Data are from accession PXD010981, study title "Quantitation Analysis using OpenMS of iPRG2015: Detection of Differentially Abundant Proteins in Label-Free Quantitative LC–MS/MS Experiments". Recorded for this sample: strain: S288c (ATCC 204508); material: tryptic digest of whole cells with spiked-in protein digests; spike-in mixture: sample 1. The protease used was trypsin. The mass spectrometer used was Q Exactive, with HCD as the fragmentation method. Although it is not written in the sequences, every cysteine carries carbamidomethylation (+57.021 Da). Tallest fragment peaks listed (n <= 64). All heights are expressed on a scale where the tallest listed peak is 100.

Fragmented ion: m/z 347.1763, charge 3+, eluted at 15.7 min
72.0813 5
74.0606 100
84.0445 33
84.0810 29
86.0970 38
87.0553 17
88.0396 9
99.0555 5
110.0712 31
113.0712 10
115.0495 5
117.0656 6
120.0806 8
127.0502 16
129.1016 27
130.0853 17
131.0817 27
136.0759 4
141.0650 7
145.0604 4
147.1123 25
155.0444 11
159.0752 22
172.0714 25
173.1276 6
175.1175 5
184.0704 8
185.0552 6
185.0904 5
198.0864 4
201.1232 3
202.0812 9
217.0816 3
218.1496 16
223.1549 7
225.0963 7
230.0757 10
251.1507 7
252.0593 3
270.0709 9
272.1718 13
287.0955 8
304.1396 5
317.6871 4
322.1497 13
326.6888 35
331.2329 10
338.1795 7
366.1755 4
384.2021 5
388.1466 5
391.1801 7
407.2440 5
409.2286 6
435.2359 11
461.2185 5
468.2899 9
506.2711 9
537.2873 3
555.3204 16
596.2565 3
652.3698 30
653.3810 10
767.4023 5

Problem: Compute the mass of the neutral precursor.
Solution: The expression (m/z − 1.00728) × 3 evaluates to 1038.507 Da.

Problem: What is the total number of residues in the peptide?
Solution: The peptide is 10 residues long.

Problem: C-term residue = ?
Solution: Lysine, i.e. K.

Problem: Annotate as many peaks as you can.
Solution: {"147.1123": "y1 +K", "74.0606": "y1^2", "218.1496": "y2 +A", "331.2329": "y3 +I", "468.2899": "y4 +H", "555.3204": "y5 +S", "652.3698": "y6 +P", "326.6888": "y6^2", "767.4023": "y7 +D", "384.2021": "y7^2", "159.0752": "b2 +TG", "388.1466": "b4 +ND", "129.1016": "y1-H2O", "130.0853": "y1-NH3", "201.1232": "y2-NH3", "317.6871": "y6-H2O^2", "461.2185": "y9-NH3^2", "141.0650": "b2-H2O", "131.0817": "a2", "172.0714": "GN internal", "185.0904": "PS internal", "202.0812": "ND-CO internal", "223.1549": "HI-CO internal", "225.0963": "SH internal", "230.0757": "ND internal", "251.1507": "HI internal", "287.0955": "GND internal", "304.1396": "PSH-H2O internal", "322.1497": "PSH internal", "338.1795": "SHI internal", "435.2359": "PSHI internal", "506.2711": "PSHIA internal", "84.0810": "imm(K-NH3)", "86.0970": "imm(L/I)", "87.0553": "imm(N)", "88.0396": "imm(D)", "110.0712": "imm(H)"}

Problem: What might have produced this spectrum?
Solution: TGNDPSHIAK
Estimated probability: 0.99